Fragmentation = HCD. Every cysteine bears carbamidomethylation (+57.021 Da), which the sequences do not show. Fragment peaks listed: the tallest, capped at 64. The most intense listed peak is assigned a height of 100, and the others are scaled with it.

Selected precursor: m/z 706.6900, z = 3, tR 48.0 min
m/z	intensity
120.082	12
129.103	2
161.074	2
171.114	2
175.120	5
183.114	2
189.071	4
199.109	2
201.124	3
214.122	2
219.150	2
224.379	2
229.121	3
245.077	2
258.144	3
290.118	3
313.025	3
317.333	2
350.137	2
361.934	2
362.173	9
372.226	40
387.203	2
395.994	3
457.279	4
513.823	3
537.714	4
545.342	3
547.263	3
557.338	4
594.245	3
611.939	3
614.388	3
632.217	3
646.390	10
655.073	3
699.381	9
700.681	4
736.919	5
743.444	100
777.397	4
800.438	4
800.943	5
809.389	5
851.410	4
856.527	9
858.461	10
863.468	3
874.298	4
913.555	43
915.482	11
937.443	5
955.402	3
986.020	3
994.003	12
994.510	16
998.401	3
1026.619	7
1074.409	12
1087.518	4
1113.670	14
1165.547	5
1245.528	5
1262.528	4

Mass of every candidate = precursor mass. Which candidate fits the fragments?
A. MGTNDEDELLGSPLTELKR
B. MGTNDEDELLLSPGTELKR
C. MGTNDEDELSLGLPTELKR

It is C, MGTNDEDELSLGLPTELKR. A count of matched b and y ions gives 11 for A, 9 for B and 16 for C.

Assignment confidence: 0.99
Peak assignments:
743.44 y6
913.56 y8
372.23 y6^2
994.51 y18^2+i
1113.67 y10
994.00 y18^2
1074.41 b10-H2O
646.39 y5
856.53 y7
175.12 y1
800.94 y14^2+i
800.44 y14^2
189.07 b2
700.68 parent-H2O^3
1262.53 b12
874.30 b8-H2O
457.28 y8^2
557.34 y10^2
258.14 SLG internal
545.34 y4
513.82 y9^2
201.12 LS internal
290.12 b3
183.11 LS-H2O internal
245.08 DE internal
199.11 PT internal
161.07 a2
171.11 LG internal